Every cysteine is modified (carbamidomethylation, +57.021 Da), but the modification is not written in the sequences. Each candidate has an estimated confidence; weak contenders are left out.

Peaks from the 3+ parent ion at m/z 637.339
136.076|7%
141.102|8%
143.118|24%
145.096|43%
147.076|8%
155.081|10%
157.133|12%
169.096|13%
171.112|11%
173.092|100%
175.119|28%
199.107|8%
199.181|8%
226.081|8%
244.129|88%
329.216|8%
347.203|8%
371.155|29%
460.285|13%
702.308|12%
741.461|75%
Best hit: TAAIPGTDEQGQPAILATR (highly likely)
Molecular formula: C81H136N24O29; Calculated monoisotopic mass: 1908.9905 Da; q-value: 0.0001; Neutral mass: 1908.995 Da
Peak identities: {"int(PA-CO)": 141.10, "a2": 145.10, "b2-H2O": 155.08, "int(PA)": 169.10, "b2": 173.09, "y1": 175.12, "b3": 244.13, "y3": 347.20, "int(PGTD)": 371.16, "y4": 460.29, "y7": 741.46}

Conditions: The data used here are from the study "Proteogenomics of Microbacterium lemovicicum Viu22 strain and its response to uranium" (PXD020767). Sampled organism(s): Microbacterium sp. LEw-1055. The sample: strain: Viu22. Proteins were subjected to digestion with trypsin. Acquisition instrument: Q Exactive HF.